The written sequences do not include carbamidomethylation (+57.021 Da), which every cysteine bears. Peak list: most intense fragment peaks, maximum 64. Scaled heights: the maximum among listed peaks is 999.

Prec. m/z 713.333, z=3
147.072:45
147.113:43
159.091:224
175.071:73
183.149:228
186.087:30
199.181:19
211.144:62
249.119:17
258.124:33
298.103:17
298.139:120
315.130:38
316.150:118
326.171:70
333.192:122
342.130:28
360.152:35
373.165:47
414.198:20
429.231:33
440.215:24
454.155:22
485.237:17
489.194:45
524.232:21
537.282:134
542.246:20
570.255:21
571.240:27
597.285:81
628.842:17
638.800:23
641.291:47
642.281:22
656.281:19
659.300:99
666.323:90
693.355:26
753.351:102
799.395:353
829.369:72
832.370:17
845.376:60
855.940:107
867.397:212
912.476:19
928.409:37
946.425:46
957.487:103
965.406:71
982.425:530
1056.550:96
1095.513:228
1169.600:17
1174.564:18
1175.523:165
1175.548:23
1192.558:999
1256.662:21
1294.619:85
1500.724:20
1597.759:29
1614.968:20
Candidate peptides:
#1 SSGQEVAWTPIDNSEGFWK 0.99
Formula: C96H136N24O32; Monoisotopic mass: 2136.9752 Da; Protein match: Peptidase A1 domain-containing protein (SMACR_07843, A0A8S8ZLD4); Protein positions: 293-311; Residues the ladder does not order: G3-Q4, V6-A7, G16-F17
Fragment matches:
y10: 1192.558
y8: 982.425
internal PI-CO: 183.149
y9: 1095.513
W immonium: 159.091
y7: 867.397
y4: 537.282
y2: 333.192
y6: 753.351
b7: 659.300
y5: 666.323
b2: 175.071
y8-NH3: 965.406
internal PID: 326.171
internal PI: 211.144
b8: 845.376
b7-H2O: 641.291
b9: 946.425
b5: 489.194
y1: 147.113
internal GQE: 315.130
b9-H2O: 928.409
b4: 360.152
internal AW: 258.124
internal GQ: 186.087
b6-NH3: 571.240
internal PIDN: 440.215
y10-NH3: 1175.548
y11-NH3++: 638.800
b6-H2O: 570.255
internal GQEV: 414.198
y10-H2O: 1174.564
Probably mixed in: DSIIIPDESIVKDYYNVR (3+), giving b3 316.150, b4 429.231, y8 1056.550, y10 1256.662, y12 1500.724

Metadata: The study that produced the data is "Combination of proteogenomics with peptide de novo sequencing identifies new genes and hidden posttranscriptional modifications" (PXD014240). The biological source of the sample is Sordaria macrospora. Experimental condition: strain: R19027 (wild type); genotype: wild type; genome: PRJNA391581; material: mycelium; time: 7 days; medium: BMM liquid medium; method: trypsin digestion, pH 8. Proteolysis was carried out with trypsin.